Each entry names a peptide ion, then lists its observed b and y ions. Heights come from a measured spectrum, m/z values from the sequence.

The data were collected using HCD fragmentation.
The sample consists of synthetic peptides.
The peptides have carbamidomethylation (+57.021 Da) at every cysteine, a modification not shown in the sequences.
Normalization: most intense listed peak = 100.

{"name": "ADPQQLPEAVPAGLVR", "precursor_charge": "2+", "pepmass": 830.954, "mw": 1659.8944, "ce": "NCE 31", "ms2": [[175.119,3,"y(1)"],[187.071,1,"b(2)"],[274.187,1,"y(2)"],[284.124,1,"b(3)"],[412.183,3,"b(4)"],[444.293,1,"y(4)"],[504.795,1,"y(10)++"],[515.330,1,"y(5)"],[540.241,10,"b(5)"],[561.338,1,"y(11)++"],[612.383,19,"y(6)"],[653.325,21,"b(6)"],[711.451,4,"y(7)"],[737.922,5,"y(14)++"],[782.488,6,"y(8)"],[911.531,2,"y(9)"],[950.458,1,"b(9)"],[1008.584,100,"y(10)"],[1049.526,1,"b(10)"],[1121.668,15,"y(11)"],[1249.726,6,"y(12)"],[1377.785,1,"y(13)"]]}

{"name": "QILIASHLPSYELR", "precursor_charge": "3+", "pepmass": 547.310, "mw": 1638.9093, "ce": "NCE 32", "ms2": [[175.119,4,"y(1)"],[242.150,5,"b(2)"],[288.203,5,"y(2)"],[355.234,2,"b(3)"],[382.227,1,"b(7)++"],[382.701,12,"y(6)++"],[417.246,1,"y(3)"],[439.243,1,"y(7)++"],[507.772,7,"y(8)++"],[551.288,4,"y(9)++"],[580.309,4,"y(4)"],[586.807,16,"y(10)++"],[643.349,10,"y(11)++"],[667.341,9,"y(5)"],[699.891,12,"y(12)++"],[756.433,1,"y(13)++"],[764.394,100,"y(6)"],[877.478,16,"y(7)"],[1014.537,3,"y(8)"],[1101.569,2,"y(9)"],[1172.606,3,"y(10)"]]}

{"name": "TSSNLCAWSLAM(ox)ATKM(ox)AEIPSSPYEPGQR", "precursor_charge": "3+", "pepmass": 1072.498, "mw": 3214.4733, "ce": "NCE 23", "ms2": [[175.119,2,"y(1)"],[189.087,2,"b(2)"],[390.162,4,"b(4)"],[423.709,1,"y(7)++"],[457.252,20,"y(4)"],[467.225,2,"y(8)++"],[503.246,9,"b(5)"],[559.267,33,"y(10)++"],[586.294,2,"y(5)"],[615.809,6,"y(11)++"],[663.277,2,"b(6)"],[734.314,3,"b(7)"],[846.410,18,"y(7)"],[893.402,2,"b(16)++"],[920.393,6,"b(8)"],[928.921,4,"b(17)++"],[933.442,6,"y(8)"],[939.457,3,"y(17)++"],[993.442,23,"b(18)++"],[1007.425,2,"b(9)"],[1012.974,4,"y(18)++"],[1020.474,7,"y(9)"],[1048.493,4,"y(19)++"],[1049.984,19,"b(19)++"],[1105.035,3,"y(20)++"],[1117.527,100,"y(10)"],[1120.509,4,"b(10)"],[1148.551,6,"y(21)++"],[1185.542,2,"b(22)++"],[1230.611,9,"y(11)"],[1241.591,4,"y(22)++"],[1277.109,3,"y(23)++"],[1357.125,5,"y(24)++"],[1359.654,3,"y(12)"],[1413.667,2,"y(25)++"]]}

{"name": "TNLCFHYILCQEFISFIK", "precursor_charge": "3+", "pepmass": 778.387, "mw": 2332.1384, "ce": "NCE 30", "ms2": [[147.113,39,"y(1)"],[216.098,100,"b(2)"],[260.197,33,"y(2)"],[329.182,21,"b(3)"],[407.265,22,"y(3)"],[468.705,9,"b(7)++"],[494.297,58,"y(4)"],[586.294,5,"y(9)++"],[607.381,35,"y(5)"],[754.450,61,"y(6)"],[773.340,7,"b(6)"],[883.492,42,"y(7)"],[936.403,44,"b(7)"],[1002.989,8,"y(15)++"],[1011.551,32,"y(8)"],[1049.487,28,"b(8)"],[1162.571,21,"b(9)"],[1171.582,30,"y(9)"],[1284.666,29,"y(10)"]]}

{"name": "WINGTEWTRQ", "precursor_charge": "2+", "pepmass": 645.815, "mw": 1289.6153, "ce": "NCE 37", "ms2": [[147.076,5,"y(1)"],[300.171,9,"b(2)"],[303.178,7,"y(2)"],[404.225,16,"y(3)"],[414.214,2,"b(3)"],[590.305,24,"y(4)"],[701.325,4,"b(6)"],[719.347,16,"y(5)"],[820.395,9,"y(6)"],[877.416,31,"y(7)"],[887.405,2,"b(7)"],[991.459,100,"y(8)"],[1104.543,20,"y(9)"]]}

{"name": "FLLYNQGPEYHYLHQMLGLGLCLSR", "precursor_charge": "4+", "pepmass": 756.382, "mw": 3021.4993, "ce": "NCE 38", "ms2": [[175.119,30,"y(1)"],[261.160,100,"b(2)"],[374.244,13,"b(3)"],[375.235,10,"y(3)"],[535.266,25,"y(4)"],[648.350,13,"y(5)"],[692.863,7,"y(12)++"],[705.371,56,"y(6)"],[818.455,16,"y(7)"],[830.937,4,"y(14)++"],[875.477,81,"y(8)"],[888.431,3,"b(14)++"],[899.466,11,"y(15)++"],[980.998,6,"y(16)++"],[988.561,39,"y(9)"],[1094.046,12,"y(18)++"],[1119.601,29,"y(10)"],[1122.556,20,"y(19)++"],[1247.660,21,"y(11)"],[1384.719,16,"y(12)"],[1497.803,9,"y(13)"],[1660.866,5,"y(14)"]]}

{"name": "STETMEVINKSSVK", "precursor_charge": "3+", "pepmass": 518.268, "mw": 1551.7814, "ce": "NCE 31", "ms2": [[147.113,56,"y(1)"],[189.087,59,"b(2)"],[246.181,4,"y(2)"],[318.130,4,"b(3)"],[331.695,5,"y(6)++"],[333.213,4,"y(3)"],[388.237,100,"y(7)++"],[419.177,4,"b(4)"],[420.245,14,"y(4)"],[437.771,17,"y(8)++"],[502.293,28,"y(9)++"],[548.340,8,"y(5)"],[567.279,3,"b(10)++"],[567.813,41,"y(10)++"],[618.337,91,"y(11)++"],[662.383,47,"y(6)"],[682.858,100,"y(12)++"],[703.845,4,"b(13)++"],[733.382,18,"y(13)++"],[775.467,85,"y(7)"],[874.536,27,"y(8)"],[1003.578,29,"y(9)"],[1134.619,7,"y(10)"],[1235.666,3,"y(11)"]]}